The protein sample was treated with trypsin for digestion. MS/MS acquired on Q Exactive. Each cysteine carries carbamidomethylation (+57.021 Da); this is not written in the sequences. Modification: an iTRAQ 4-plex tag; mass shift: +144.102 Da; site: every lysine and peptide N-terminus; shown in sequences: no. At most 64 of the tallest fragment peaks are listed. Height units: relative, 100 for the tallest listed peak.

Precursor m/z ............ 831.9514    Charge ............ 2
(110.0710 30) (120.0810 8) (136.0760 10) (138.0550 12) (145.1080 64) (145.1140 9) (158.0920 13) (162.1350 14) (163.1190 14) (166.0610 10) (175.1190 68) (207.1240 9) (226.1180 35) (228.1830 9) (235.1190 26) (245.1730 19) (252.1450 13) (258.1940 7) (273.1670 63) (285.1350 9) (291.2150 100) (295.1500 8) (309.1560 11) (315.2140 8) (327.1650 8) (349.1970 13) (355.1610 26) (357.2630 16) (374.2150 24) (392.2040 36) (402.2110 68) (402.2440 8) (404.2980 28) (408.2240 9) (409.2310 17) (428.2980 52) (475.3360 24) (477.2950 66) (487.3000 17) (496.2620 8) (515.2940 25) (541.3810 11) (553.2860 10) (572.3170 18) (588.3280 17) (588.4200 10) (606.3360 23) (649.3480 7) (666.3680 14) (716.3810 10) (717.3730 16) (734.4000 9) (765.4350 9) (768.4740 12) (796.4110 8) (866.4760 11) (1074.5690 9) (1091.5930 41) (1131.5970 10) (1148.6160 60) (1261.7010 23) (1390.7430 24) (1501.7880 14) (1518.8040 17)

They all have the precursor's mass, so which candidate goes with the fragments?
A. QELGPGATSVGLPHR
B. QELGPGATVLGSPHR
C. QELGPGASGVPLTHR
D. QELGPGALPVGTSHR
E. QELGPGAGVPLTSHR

B = QELGPGATVLGSPHR.

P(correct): 99%
Peak assignments:
- immonium H, 110.0710
- tag ion, 145.1080
- y1-NH3, 158.0920
- y1, 175.1190
- int(PH-CO), 207.1240
- int(PGA), 226.1180
- int(PH), 235.1190
- a1, 245.1730
- b1, 273.1670
- y2-NH3, 295.1500
- int(PGAT), 327.1650
- a2, 374.2150
- y3-NH3, 392.2040
- b2, 402.2110
- y3, 409.2310
- a3, 487.3000
- y4, 496.2620
- b3, 515.2940
- y5, 553.2860
- b4, 572.3170
- y6-NH3, 649.3480
- y6, 666.3680
- y7, 765.4350
- y8, 866.4760
- y11-NH3, 1074.5690
- y11, 1091.5930
- y12-NH3, 1131.5970
- y12, 1148.6160
- y13, 1261.7010
- y14, 1390.7430